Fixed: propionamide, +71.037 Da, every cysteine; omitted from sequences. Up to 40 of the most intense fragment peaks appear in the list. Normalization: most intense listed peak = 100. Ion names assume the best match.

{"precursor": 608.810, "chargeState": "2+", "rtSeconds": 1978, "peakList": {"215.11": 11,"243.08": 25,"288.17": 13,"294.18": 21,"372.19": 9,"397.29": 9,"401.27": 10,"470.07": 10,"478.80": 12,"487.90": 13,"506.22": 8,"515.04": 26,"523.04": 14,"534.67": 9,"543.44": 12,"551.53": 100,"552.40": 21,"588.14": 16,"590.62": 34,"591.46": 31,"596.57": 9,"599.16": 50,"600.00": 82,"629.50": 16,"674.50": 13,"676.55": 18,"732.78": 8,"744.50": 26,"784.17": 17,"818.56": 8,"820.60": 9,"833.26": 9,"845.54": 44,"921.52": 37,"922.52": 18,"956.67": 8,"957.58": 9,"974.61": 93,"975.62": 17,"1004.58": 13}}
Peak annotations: y2 288.17, y3 401.27, y5 629.50, y6 744.50, y7 845.54, y8 974.61, y8²⁺ 487.90, b2 243.08, b3 372.19, b5 588.14, y8-NH3 957.58, a2 215.11, parent-H2O²⁺ 600.00, y8 13C 975.62
Peptide: LEETDNNLLR
How sure: very strong, 99%
PTMs: none
Monoisotopic mass: 1215.6095 Da
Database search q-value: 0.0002
Residues the ladder does not order: L1-E2, L9-R10

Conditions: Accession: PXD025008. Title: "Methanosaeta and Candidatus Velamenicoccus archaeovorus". Sample details: run type: fraction series; organism: Methanosaeta and Candidatus Velamenicoccus archaeovorus (enrichment culture); material: cells; medium: methanogenic medium with limonene as carbon source; extract: 10 000 S pellet (10kS cells); fraction: gel slice 02. Cleavage enzyme: trypsin. The instrument in this experiment was LTQ Orbitrap Velos; ions were fragmented by CID. The fragment scans are low resolution (about ±0.5 m/z).